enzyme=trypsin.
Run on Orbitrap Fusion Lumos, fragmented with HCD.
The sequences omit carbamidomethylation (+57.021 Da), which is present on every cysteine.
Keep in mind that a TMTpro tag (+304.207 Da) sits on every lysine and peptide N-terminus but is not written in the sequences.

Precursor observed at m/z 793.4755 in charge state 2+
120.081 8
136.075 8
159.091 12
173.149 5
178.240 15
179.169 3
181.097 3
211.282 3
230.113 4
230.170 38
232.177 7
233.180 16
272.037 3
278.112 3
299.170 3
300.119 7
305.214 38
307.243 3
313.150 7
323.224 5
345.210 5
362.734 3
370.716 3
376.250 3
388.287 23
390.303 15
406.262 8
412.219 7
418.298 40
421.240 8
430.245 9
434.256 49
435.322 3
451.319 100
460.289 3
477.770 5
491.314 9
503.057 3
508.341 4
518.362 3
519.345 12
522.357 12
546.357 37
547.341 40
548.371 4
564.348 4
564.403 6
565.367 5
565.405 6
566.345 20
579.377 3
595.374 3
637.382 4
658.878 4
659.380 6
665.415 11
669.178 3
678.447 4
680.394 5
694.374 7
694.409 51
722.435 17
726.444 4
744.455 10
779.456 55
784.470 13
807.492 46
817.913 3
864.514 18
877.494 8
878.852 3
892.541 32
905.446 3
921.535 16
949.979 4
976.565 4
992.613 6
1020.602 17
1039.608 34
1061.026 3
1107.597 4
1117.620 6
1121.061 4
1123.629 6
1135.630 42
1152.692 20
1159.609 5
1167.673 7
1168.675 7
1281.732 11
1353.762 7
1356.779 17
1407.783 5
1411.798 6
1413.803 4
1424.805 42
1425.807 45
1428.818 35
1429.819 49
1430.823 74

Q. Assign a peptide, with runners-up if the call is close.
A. Q[+0.9840]IFLGGVDK (confident)

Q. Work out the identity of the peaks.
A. 451.319 [y1 +K], 566.345 [y2 +D], 665.415 [y3 +V], 722.435 [y4 +G], 779.456 [y5 +G], 892.541 [y6 +L], 1039.608 [y7 +F], 1152.692 [y8 +I], 434.256 [b1 +Q[+0.9840]], 547.341 [b2 +I], 694.409 [b3 +F], 807.492 [b4 +L], 864.514 [b5 +G], 921.535 [b6 +G], 1020.602 [b7 +V], 1135.630 [b8 +D], 1117.620 [b8-H2O], 406.262 [a1], 519.345 [a2], 992.613 [a7], 784.470 [p-H2O++], 120.081 [F immonium], 305.214 [cleaved tag]